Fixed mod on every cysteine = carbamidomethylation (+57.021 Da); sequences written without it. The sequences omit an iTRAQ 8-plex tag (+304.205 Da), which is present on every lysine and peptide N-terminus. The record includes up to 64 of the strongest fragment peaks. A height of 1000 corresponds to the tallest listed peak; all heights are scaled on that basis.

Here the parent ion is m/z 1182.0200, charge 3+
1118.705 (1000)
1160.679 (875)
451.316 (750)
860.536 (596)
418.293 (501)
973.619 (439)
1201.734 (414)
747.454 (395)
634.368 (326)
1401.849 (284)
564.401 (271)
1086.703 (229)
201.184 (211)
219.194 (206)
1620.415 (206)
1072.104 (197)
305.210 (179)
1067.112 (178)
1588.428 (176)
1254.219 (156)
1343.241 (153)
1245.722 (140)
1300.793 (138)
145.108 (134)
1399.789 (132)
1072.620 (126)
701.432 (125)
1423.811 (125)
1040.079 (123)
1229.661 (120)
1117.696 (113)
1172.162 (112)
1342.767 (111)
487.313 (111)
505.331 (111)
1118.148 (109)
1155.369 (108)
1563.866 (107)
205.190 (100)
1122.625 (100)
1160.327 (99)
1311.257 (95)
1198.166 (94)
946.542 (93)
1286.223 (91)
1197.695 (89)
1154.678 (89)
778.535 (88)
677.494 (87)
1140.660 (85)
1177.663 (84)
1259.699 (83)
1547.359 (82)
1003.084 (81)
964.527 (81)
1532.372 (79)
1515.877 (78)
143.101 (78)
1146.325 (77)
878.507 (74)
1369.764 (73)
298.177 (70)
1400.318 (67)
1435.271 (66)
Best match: LSELLLLDVTPLSLGLETAGGVM[Oxidation]TTLIK with a sodium ion in place of a proton (+21.982 Da); the site is not settled
Estimated confidence: good, 90%
From protein: Protein heat shock protein Hsp70 (HSP70A, B7FQ84) | Protein positions: 390-417
Ion assignments:
1118.705: y8-CH4SO
1160.679: precursor-CH4SO(3+)
451.316: y1
860.536: b5
418.293: b1
973.619: b6
1201.734: b8
747.454: b4
634.368: b3
1401.849: b10
564.401: y2
1086.703: b7
1072.104: y18(2+)
305.210: cleaved tag
1254.219: y22-CH4SO(2+)
1300.793: b9
1229.661: y21(2+)
1172.162: y20(2+)
1342.767: y23(2+)
487.313: b2-H2O
505.331: b2
1563.866: y27(2+)
1122.625: y19(2+)
1286.223: y22(2+)
778.535: y4
677.494: y3
298.177: int VTP

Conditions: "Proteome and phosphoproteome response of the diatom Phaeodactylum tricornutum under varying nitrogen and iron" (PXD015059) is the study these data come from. Derived from Phaeodactylum tricornutum. The sample: material: cells. Protease used: trypsin. The instrument used was LTQ Orbitrap Velos.